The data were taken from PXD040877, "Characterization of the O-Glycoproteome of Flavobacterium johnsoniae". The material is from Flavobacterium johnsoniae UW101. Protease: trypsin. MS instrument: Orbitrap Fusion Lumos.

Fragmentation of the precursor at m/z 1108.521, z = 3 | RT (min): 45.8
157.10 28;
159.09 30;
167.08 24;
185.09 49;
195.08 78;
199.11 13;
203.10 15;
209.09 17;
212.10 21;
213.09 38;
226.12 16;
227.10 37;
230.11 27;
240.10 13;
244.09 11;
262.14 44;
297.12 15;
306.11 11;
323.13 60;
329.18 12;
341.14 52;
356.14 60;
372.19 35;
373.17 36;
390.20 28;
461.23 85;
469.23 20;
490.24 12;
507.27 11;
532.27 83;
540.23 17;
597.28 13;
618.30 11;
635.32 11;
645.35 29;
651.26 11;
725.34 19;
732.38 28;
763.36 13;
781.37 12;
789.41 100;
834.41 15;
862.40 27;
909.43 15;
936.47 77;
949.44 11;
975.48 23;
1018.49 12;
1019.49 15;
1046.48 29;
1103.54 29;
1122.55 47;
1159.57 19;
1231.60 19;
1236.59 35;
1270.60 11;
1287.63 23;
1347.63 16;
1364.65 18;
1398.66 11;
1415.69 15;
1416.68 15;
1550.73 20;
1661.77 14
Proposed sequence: ETQPSPEELQQHLQQWQNWFGSLAAQDK, probability 90%
Formula: C147H215N41O48
Theoretical neutral mass: 3322.5643 Da
Share of listed intensity explained: 70%
Cleavages seen: 12 of 27
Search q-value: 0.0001
Precursor neutral mass: 3322.541 Da
Residues the ladder does not order: E1-Q15, D27-K28
Annotated peaks:
262.14,y2
390.20,y3
461.23,y4
532.27,y5
645.35,y6
732.38,y7
789.41,y8
936.47,y9
1122.55,y10
1236.59,y11
1364.65,y12
1550.73,y13
372.19,y3-H2O
373.17,y3-NH3
1347.63,y12-NH3
1661.77,y14-NH3
213.09,b2-H2O
341.14,b3-H2O
203.10,a2
157.10,internal-PS-CO
167.08,internal-PS-H2O
185.09,internal-PS
199.11,internal-PE-CO
209.09,internal-PE-H2O
212.10,internal-TQ-H2O
226.12,internal-QP
227.10,internal-PE
230.11,internal-TQ
244.09,internal-QD
329.18,internal-GSLA
356.14,internal-PEE
469.23,internal-PEEL
507.27,internal-LQQH
540.23,internal-PSPEE
597.28,internal-PEELQ
725.34,internal-PEELQQ
159.09,imm(W)